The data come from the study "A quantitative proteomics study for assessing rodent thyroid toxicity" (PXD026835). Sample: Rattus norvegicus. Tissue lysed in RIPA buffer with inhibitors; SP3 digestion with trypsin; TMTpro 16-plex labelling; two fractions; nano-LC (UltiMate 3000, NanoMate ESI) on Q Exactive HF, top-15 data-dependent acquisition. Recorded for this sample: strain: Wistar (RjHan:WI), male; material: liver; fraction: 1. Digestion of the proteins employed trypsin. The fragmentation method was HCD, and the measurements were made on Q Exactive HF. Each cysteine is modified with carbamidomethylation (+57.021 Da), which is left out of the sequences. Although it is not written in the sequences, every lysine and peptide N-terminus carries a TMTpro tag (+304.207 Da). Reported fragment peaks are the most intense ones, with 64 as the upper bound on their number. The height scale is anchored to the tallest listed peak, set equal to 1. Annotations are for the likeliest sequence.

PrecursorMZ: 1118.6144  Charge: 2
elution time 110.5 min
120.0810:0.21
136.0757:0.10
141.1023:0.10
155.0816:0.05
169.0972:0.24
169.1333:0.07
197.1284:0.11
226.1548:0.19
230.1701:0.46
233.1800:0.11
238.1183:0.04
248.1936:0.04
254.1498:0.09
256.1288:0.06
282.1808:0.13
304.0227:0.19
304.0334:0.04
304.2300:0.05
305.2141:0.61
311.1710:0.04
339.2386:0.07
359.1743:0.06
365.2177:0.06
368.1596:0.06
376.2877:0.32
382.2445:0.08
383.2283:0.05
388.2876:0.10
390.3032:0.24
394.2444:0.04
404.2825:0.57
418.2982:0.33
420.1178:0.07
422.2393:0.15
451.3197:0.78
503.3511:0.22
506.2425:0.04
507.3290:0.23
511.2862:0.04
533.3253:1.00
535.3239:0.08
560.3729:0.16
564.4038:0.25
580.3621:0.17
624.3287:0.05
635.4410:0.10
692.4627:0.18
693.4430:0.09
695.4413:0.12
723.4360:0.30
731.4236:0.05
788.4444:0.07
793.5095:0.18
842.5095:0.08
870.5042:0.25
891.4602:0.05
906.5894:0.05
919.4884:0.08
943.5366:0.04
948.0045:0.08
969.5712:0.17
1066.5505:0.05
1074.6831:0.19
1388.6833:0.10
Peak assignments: 451.3197 = y1 +K | 580.3621 = y2 +E | 693.4430 = y3 +L | 943.5366 = y5 +SY | 418.2982 = b1 +L | 533.3253 = b2 +D | 731.4236 = b4 +PT | 788.4444 = b5 +G | 919.4884 = b6 +M | 1066.5505 = b7 +F | 390.3032 = a1 | 238.1183 = int. PTG-H2O | 256.1288 = int. PTG | 506.2425 = int. MFLN | 120.0810 = immonium F | 136.0757 = immonium Y | 305.2141 = whole tag
What it could be:
1. LDPTGMFLNSYLEK [99%]
Calculated mass: 2235.2106 Da; Precursor mass error: +1.6 ppm; Explained intensity: 38%; Bond coverage: 10 of 13; Species: Rattus norvegicus; Precursor neutral mass: 2235.214 Da; Order not shown by the fragments: P3-T4, L8-N9, S10-Y11